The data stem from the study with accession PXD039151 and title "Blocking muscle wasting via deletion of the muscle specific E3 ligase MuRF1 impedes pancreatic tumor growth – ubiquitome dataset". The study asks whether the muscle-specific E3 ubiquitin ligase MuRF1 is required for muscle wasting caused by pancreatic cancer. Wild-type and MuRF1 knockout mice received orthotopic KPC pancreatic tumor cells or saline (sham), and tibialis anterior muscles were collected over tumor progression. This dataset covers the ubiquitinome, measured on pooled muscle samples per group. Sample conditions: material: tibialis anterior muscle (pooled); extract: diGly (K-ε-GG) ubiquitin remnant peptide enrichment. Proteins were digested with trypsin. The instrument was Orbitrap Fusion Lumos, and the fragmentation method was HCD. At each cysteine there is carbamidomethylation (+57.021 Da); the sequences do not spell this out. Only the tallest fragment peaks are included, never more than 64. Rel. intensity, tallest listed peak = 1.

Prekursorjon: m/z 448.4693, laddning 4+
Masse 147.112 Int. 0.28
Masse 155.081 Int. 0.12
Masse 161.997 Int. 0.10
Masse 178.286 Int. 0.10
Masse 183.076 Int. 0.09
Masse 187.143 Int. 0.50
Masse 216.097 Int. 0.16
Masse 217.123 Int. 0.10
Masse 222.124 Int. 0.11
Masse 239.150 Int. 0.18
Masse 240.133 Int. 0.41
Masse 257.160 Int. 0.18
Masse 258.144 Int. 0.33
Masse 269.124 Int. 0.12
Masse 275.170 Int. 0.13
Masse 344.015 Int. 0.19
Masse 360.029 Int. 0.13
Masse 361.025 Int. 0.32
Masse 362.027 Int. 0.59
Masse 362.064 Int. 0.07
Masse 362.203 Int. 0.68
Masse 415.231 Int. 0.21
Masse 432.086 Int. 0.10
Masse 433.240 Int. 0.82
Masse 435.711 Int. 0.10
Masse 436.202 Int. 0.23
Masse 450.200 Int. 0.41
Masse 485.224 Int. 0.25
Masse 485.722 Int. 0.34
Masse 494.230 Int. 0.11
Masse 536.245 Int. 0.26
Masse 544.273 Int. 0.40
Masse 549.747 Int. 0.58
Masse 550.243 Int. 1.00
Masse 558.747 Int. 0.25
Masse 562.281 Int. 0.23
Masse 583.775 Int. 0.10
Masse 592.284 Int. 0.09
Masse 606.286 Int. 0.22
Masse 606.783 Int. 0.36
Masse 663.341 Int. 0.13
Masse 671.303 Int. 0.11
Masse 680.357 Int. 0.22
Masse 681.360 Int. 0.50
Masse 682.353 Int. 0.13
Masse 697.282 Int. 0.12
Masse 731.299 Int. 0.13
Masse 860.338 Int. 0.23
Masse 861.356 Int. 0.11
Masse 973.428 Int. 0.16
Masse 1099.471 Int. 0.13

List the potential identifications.
QKYEETHAELEASQK
Confidence: secure, 99%
Close rivals: n/a

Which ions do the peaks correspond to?
147.112 -> y1+ | 216.097 -> int SQ | 217.123 -> y4++ | 239.150 -> b2-H2O+ | 240.133 -> b2-NH3+ | 257.160 -> b2+ | 258.144 -> y2-NH3+ | 275.170 -> y2+ | 362.203 -> y3+ | 415.231 -> y4-H2O+ | 433.240 -> y4+ | 450.200 -> b7-NH3++ | 485.224 -> b8-H2O++ | 494.230 -> b8++ | 544.273 -> y5-H2O+ | 549.747 -> b9-H2O++ | 558.747 -> b9++ | 562.281 -> y5+ | 606.286 -> b10-H2O++ | 606.783 -> b10-NH3++ | 671.303 -> b11-NH3++ | 1099.471 -> b9-NH3+

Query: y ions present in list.
y1, y2, y3, y4 and y5.